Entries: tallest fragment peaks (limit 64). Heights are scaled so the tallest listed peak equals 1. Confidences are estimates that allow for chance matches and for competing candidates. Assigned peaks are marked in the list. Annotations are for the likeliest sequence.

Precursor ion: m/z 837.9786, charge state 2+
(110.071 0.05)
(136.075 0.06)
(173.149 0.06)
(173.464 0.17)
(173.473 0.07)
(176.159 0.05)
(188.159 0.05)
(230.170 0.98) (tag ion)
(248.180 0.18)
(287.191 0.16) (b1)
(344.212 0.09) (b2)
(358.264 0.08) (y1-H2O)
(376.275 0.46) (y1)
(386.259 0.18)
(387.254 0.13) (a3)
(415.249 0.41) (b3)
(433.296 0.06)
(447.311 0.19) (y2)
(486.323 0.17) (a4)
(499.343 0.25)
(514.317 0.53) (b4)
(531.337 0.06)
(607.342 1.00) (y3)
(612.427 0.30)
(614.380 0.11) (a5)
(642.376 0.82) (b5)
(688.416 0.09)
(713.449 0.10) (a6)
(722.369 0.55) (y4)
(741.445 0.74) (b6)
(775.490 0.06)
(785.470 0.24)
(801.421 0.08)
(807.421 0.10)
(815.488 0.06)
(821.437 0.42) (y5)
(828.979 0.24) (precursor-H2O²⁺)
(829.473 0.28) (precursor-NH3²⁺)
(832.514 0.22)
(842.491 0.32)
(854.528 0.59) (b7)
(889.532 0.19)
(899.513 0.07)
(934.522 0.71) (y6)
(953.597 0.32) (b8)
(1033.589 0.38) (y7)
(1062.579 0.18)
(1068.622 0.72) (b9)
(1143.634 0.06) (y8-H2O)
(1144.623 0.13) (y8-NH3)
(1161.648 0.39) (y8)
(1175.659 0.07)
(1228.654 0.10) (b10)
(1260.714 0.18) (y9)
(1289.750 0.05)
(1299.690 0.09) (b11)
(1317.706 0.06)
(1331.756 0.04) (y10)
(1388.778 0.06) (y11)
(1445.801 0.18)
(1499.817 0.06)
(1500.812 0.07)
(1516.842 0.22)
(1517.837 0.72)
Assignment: [TMT6plex]-GGAVQVLVDC[Carbamidomethyl]AK[TMT6plex] (99%)
Monoisotopic mass: 1673.9540 Da
Precursor mass error: -6.8 ppm
Matched intensity: 71%
Backbone bonds with an ion: 11 of 11
Observed mass: 1673.943 Da

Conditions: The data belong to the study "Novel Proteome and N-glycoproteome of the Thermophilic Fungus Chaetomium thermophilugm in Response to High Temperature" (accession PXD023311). Sampled organism(s): Thermochaetoides thermophila. Conditions of this sample: strain: CGMCC 3.17990; material: mycelium; medium: CCM medium; time: 3 days growth; temperature: 30, 50 and 55 °C mixed in one TMT set; fraction: 9. Peptides were produced with trypsin as the protease. Data were collected with HCD fragmentation on Q Exactive Plus.